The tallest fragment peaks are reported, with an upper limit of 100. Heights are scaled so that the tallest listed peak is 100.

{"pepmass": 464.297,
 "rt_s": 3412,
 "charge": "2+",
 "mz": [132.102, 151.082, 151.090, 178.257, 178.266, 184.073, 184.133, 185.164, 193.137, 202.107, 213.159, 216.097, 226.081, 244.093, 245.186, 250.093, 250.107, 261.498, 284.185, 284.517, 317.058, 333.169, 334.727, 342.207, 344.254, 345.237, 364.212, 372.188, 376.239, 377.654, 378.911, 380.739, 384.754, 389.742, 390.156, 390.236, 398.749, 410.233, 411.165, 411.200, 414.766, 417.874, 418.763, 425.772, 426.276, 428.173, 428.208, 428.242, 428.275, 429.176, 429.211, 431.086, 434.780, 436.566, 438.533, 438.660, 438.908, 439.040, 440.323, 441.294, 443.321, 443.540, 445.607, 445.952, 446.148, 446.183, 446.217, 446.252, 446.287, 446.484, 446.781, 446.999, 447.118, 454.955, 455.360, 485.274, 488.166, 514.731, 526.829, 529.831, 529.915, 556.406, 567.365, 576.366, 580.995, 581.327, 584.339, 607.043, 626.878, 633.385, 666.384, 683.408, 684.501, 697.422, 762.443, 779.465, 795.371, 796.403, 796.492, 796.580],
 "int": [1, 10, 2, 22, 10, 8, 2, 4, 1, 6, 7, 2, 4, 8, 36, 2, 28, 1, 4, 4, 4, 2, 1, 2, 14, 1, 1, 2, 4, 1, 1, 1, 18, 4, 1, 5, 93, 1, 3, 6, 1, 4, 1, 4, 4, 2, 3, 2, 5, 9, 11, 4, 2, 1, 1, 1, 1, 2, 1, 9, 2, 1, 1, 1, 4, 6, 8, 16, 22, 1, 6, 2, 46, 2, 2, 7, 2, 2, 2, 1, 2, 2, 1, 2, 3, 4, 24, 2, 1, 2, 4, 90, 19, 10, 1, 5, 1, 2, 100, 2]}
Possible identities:
#1 NEKIVVLL (very strong, 99%)
Modifications: none
Chemical formula: C43H78N10O12
Backbone bonds with an ion: 6 of 7
Organism: Homo sapiens
Stretches of unproven order: N1-E2
Peak identities:
132.102	y1
245.186	y2
344.254	y3
443.321	y4
556.406	y5
684.501	y6
244.093	b2
372.188	b3
485.274	b4
584.339	b5
683.408	b6
342.207	b6 2+
796.492	b7
398.749	b7 2+
226.081	b2-H2O
666.384	b6-NH3
779.465	b7-NH3
389.742	b7-H2O 2+
390.236	b7-NH3 2+
216.097	a2
185.164	int. IV-CO
213.159	int. IV
440.323	int. KIVV

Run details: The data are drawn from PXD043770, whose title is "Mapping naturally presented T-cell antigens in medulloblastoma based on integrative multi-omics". The sample material stems from Homo sapiens. Experimental condition: material: brain tumor tissue; clinical group: medulloblastoma; extract: HLA class I immunoprecipitation (W6/32). Digestion protocol: none (no protease). How were the spectra acquired? On Orbitrap Fusion Lumos, using CID.